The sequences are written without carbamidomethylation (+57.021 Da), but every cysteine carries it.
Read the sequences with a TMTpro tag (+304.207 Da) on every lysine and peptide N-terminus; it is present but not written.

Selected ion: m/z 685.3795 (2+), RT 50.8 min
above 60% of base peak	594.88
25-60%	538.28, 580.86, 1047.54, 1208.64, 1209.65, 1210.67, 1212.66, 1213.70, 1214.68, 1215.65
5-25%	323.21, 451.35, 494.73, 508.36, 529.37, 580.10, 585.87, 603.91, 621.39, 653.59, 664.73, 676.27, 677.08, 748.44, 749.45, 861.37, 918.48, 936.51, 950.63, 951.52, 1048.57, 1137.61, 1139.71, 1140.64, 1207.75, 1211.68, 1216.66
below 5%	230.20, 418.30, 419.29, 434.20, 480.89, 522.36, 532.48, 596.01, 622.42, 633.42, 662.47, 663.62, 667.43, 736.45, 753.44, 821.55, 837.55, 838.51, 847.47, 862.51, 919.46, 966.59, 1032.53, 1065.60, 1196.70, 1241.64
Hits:
1. LMEALGEFR: 0.75
2. QLRSEFER with an M+1 precursor: 0.10
Assigned peaks under the best match: y3 (451.35), y4 (508.36), y5 (621.39), y7 (821.55), b1 (418.30), y3-NH3 (434.20), prec-H2O++ (676.27), y5 iso1 (622.42)

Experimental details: Source species: Homo sapiens. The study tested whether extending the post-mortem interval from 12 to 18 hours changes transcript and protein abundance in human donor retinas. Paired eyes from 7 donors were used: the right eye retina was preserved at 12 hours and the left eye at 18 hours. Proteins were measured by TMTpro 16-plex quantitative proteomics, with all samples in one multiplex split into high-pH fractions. Sample details: material: retina (macular punch inferior to fovea); mixed in multiplex: post-mortem interval 12 h and 18 h, 7 donors; fraction: high pH fraction 29% acetonitrile. Proteolytic enzyme: trypsin. The instrument was Orbitrap Eclipse, and the fragmentation method was CID. Fragment masses are of low resolution, good to about 0.5 m/z.